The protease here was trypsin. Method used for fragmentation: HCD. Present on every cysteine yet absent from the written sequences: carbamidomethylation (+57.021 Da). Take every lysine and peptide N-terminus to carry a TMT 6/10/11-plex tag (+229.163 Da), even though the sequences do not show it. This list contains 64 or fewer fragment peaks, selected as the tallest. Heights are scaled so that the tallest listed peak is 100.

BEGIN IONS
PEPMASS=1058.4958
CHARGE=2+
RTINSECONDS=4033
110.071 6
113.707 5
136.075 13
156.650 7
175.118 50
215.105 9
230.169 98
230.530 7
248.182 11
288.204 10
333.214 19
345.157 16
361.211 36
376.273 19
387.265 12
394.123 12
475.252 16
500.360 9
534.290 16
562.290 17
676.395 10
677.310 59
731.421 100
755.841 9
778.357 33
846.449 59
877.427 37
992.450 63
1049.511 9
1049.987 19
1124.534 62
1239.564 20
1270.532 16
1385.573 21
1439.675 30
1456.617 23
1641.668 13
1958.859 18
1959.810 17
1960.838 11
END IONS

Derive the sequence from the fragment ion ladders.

The precursor appears at m/z 1058.4958 with charge 2+; its neutral mass is 2114.977 Da.

y series, reading in from the C-terminus, initial value water plus a proton (19.018):
y1 175.118: +156.100 = R
y3 387.265: +212.147 = a gap that fits L/I + V (order open)
y4 500.360: +113.095 = L/I
y6 731.421: +231.061 = a gap that fits A + C(+57.02) (order open)
y7 846.449: +115.028 = D
y9 1124.534: +278.085 = a gap that fits D + Y, or M + M(+15.99) (order open)
y10 1239.564: +115.030 = D
y12 1439.675: +200.111 = a gap that fits L/I + S, or T + V (order open)
MH+ - last y ion: 676.31 = a gap (residues unknown)

b ions read from the N-terminal end; the starting point is a proton (1.007):
b1 361.211: +360.204 = M with the terminal +229.16
b2 475.252: +114.041 = N
b3 562.290: +87.038 = S
b4 677.310: +115.020 = D
b5 778.357: +101.047 = T
b6 877.427: +99.070 = V
b7 992.450: +115.023 = D
b9 1270.532: +278.082 = a gap that fits D + Y, or M + M(+15.99) (order open)
b10 1385.573: +115.041 = D
b11 1456.617: +71.044 = A

b 1456.617 plus y 500.360 differs from the neutral mass plus two protons by 160.01 = C(+57.02)

So far the sequence reads MNSDTVD<gap 278.082>DACL<gap 212.147>R, with masses in place of the unread parts. L stands for leucine or isoleucine, which have the same mass.

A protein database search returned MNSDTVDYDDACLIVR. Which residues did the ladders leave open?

278.082 Da is YD, whose residues add up to 278.090.
212.147 Da is IV, whose residues add up to 212.152.
Its calculated mass is 2114.982 Da, and the precursor gives 2114.977.

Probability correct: 99%
Ion assignments: y6 = 731.421, intact tag = 230.169, b7 = 992.450, y9 = 1124.534, b4 = 677.310, y7 = 846.449, y1 = 175.118, b6 = 877.427, b1 = 361.211, b5 = 778.357, y12 = 1439.675, b11 = 1456.617, b10 = 1385.573, y10 = 1239.564, a1 = 333.214, prec-NH3^2+ = 1049.987, b3 = 562.290, a3 = 534.290, internal ACL = 345.157, b9 = 1270.532, b2 = 475.252, imm Y = 136.075, y3 = 387.265, internal DYD = 394.123, y4 = 500.360